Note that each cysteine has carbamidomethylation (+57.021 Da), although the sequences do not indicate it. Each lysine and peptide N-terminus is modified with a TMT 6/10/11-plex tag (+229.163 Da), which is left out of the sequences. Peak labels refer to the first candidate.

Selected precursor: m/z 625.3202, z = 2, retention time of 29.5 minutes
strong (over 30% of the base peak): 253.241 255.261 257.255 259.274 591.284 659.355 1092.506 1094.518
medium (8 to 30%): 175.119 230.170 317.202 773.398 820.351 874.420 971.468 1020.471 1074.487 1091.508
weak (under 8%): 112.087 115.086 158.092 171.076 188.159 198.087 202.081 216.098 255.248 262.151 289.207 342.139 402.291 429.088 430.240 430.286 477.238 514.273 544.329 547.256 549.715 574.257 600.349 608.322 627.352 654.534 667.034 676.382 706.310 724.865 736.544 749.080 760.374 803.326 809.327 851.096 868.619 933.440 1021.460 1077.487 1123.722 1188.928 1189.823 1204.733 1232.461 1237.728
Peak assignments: 175.119 is y1, 262.151 is y2, 477.238 is y4, 591.284 is y5, 706.310 is y6, 820.351 is y7, 933.440 is y8, 317.202 is b1, 430.286 is b2, 544.329 is b3, 659.355 is b4, 773.398 is b5, 158.092 is y1-NH3, 574.257 is y5-NH3, 803.326 is y7-NH3, 971.468 is b7-NH3, 289.207 is a1, 402.291 is a2, 112.087 is imm R-NH3, 230.170 is tag ion
Candidate sequences: {"SINDNTNSR": 0.99}
Modifications: only the fixed ones; Molecular formula: C46[13C]4H85N16[15N]O20; Error: -0.2 ppm; Cleavages seen: 7 of 8; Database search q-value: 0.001; Taxon: Mytilus galloprovincialis

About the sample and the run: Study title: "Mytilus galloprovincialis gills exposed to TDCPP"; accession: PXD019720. Derived from Mytilus galloprovincialis. Digestion: trypsin. Instrument | LTQ Orbitrap Elite.